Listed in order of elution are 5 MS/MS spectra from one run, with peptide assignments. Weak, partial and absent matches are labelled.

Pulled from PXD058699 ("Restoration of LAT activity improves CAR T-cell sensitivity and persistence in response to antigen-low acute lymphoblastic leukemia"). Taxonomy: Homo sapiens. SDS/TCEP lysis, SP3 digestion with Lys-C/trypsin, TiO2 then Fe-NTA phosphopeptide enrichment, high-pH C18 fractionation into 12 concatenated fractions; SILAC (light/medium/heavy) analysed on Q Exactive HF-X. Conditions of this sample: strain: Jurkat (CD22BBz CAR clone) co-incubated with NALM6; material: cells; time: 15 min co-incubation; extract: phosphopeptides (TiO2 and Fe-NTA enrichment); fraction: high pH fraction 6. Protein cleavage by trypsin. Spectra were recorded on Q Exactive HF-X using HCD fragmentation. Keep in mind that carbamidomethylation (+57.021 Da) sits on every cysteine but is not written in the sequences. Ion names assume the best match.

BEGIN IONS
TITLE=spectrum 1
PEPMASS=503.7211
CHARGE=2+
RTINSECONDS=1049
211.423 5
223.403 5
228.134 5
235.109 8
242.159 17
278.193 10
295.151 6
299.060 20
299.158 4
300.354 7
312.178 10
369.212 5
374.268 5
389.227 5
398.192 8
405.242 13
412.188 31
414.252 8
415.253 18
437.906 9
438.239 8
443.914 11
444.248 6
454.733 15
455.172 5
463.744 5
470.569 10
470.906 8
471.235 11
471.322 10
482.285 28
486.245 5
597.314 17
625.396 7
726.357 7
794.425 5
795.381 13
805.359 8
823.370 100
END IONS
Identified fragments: y2 at 312.178, y4 at 482.285, y5 at 597.314, y5++ at 299.158, y6 at 726.357, y2-NH3 at 295.151, y7-H3PO4 at 795.381, y7-H3PO4++ at 398.192, parent-H3PO4++ at 454.733
Putative peptide: LS(+79.97)EDGLHR - strong
Mods: phosphorylation on S2
Matched intensity: 23%

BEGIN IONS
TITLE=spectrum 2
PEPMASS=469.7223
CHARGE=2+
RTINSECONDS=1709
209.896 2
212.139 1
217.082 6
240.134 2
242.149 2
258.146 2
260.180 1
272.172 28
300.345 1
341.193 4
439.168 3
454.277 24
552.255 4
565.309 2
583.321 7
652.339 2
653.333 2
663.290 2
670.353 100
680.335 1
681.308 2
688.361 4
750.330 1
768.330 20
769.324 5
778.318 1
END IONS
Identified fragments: nothing assigned
Putative peptide: unidentified

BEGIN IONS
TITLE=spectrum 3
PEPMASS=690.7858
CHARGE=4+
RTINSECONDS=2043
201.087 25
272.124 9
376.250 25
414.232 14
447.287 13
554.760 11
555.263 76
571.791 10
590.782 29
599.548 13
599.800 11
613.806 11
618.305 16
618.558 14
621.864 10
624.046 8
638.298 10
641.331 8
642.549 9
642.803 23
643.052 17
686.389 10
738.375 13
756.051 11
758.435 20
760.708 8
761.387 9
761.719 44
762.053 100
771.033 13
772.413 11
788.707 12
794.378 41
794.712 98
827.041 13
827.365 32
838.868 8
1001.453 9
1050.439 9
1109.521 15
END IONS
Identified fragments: nothing assigned
Putative peptide: unidentified

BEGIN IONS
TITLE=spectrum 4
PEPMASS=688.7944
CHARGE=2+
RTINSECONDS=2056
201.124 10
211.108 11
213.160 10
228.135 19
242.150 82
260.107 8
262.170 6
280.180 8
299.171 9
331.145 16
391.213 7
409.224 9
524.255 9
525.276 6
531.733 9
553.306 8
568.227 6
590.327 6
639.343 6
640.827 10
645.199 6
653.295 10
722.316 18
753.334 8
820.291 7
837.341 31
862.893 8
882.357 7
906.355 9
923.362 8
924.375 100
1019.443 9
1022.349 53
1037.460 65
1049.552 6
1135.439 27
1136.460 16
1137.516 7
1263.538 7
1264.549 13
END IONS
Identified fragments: nothing assigned
Putative peptide: none found

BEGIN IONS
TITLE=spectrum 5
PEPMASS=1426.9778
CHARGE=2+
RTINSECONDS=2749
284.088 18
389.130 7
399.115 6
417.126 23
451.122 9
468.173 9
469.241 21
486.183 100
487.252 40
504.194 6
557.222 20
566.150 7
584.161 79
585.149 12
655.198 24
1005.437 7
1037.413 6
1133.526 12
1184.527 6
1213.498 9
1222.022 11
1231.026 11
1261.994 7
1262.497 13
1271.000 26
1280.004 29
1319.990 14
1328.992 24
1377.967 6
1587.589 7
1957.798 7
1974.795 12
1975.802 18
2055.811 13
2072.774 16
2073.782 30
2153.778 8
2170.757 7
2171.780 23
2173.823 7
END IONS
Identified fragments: nothing assigned
Putative peptide: no peptide assigned